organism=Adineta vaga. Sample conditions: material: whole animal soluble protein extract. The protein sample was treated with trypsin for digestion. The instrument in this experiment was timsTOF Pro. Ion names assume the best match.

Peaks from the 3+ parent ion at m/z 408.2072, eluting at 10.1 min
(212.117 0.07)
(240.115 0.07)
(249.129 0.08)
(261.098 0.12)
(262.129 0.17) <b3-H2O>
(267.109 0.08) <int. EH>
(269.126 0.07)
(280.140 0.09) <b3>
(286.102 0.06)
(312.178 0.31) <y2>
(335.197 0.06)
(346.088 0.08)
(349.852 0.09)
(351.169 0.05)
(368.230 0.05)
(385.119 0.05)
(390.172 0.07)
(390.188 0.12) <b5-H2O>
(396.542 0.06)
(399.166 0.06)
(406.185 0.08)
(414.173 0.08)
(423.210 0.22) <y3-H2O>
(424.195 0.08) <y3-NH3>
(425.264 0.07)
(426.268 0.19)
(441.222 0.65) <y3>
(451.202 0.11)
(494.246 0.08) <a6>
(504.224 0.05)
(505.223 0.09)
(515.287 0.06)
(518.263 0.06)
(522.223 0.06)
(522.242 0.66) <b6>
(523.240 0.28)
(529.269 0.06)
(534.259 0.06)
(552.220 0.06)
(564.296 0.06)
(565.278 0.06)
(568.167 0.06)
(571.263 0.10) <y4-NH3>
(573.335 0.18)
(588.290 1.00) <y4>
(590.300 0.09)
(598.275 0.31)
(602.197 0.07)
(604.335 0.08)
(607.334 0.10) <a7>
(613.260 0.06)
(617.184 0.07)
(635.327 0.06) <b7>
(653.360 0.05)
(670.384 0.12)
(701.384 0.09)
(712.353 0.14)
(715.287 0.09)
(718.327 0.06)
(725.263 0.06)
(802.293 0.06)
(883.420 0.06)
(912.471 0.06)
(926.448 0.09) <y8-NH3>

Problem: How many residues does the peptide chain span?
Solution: Residues: 11.

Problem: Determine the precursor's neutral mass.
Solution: By the relation M = (m/z − 1.00728) × 3, M is 1221.600 Da.

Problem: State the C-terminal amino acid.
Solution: R = arginine.

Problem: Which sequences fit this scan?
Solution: HAAAGNIFEHR (98%)

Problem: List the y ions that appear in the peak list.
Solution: y2, y3 and y4.